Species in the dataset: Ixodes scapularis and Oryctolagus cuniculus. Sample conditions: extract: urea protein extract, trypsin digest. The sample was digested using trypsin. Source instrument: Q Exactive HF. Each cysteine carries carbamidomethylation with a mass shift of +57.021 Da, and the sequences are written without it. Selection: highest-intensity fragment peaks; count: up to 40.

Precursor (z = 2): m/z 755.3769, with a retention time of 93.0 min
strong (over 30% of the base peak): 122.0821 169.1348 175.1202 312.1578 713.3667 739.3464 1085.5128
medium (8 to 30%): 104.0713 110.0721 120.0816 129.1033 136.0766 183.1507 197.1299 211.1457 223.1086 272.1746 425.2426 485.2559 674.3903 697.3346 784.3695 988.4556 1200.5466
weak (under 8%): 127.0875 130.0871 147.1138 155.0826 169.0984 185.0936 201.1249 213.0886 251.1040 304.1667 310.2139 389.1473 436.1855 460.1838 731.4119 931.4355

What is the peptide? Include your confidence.
1. IPVDPGFSPDFYR | high

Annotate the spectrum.
y1 175.1202; y3 485.2559; y5 697.3346; y6 784.3695; y7 931.4355; y8 988.4556; y9 1085.5128; y10 1200.5466; b2 211.1457; b3 310.2139; b4 425.2426; a2 183.1507; int. PG-CO 127.0875; int. PG 155.0826; int. PV-CO 169.1348; int. SP 185.0936; int. PV 197.1299; int. DP 213.0886; int. PVD 312.1578; imm(F) 120.0816; imm(Y) 136.0766

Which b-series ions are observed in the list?
b2, b3 and b4.

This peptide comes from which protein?
Putative conserved secreted protein (A0A4D5RMJ3, Ixodes scapularis), residues 155 to 167 (not unique: other genes encoding it, 3).

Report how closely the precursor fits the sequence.
Using the theoretical m/z of 755.3723, one obtains an error of +6.1 ppm.